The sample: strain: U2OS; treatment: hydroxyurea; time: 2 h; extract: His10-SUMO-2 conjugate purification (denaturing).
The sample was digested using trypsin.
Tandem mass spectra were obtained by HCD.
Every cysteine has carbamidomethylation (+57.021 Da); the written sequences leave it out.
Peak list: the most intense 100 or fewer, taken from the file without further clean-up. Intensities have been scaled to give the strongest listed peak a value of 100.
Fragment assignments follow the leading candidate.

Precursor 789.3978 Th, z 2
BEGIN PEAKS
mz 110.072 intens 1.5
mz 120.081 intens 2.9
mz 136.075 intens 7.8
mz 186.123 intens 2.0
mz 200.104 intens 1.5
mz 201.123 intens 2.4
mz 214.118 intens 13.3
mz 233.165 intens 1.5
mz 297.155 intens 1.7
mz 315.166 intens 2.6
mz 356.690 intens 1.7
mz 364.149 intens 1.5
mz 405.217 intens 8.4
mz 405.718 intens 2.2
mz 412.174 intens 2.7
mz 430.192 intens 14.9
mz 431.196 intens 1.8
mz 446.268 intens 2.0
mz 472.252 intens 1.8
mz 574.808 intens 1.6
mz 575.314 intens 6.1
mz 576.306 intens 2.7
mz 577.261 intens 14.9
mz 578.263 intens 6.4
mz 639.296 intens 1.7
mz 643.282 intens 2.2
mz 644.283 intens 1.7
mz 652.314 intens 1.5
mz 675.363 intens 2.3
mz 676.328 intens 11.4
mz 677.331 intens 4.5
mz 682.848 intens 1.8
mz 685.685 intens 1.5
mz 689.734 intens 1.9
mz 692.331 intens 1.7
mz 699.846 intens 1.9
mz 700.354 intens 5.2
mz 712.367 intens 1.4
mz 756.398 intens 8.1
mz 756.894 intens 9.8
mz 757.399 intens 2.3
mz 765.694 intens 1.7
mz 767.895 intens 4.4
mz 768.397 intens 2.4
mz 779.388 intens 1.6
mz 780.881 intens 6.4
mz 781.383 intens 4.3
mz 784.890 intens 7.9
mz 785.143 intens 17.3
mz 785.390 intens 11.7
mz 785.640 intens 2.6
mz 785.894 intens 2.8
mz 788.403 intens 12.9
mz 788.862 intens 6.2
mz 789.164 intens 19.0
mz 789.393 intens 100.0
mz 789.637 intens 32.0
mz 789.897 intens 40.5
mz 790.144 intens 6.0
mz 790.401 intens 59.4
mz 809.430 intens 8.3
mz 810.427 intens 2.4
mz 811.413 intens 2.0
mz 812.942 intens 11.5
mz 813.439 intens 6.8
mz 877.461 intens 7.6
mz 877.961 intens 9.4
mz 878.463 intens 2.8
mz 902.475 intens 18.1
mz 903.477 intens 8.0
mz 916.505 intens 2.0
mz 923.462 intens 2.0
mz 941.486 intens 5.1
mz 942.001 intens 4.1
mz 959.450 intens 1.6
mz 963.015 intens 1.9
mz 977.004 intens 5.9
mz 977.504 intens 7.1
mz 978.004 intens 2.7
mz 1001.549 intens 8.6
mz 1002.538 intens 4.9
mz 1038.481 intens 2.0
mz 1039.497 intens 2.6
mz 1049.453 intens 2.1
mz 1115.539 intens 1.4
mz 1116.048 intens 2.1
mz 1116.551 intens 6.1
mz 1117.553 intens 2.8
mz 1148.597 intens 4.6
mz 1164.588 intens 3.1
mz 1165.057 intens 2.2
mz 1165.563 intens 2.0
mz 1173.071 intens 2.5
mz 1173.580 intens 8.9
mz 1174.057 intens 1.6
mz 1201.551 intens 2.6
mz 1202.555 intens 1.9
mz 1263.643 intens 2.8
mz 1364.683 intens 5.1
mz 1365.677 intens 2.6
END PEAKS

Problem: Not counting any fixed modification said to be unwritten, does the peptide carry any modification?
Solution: Yes, the following: carbamylation on the N-terminus.

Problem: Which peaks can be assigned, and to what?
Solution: y5 692.331 | y7 902.475 | y8 1001.549 | y9^2+ 574.808 | y10 1263.643 | y11 1364.683 | y11^2+ 682.848 | b2 214.118 | b3 315.166 | b4 430.192 | b5 577.261 | b6 676.328 | b3-18 297.155 | a2 186.123 | precursor-17^2+ 780.881 | int. TDF 364.149 | int. PECQK 643.282 | imm. F 120.081 | b4 M+1 431.196 | b5 M+1 578.263 | int. PECQK M+1 644.283 | b6 M+1 677.331 | precursor-17^2+ M+1 781.383 | y7 M+1 903.477 | y11 M+1 1365.677

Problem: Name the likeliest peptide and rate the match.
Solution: (carb)-AVTDFVIPECQKK
Estimated confidence: 90%

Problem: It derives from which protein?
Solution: Mis18-binding protein 1 (MIS18BP1, Q6P0N0), residues 677 to 689.

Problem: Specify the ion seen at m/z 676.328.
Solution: That peak, m/z 676.328, is b6: the first 6 residues (AVTDFV), charge 1+.

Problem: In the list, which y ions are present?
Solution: y5, y7, y8, y9, y10 and y11.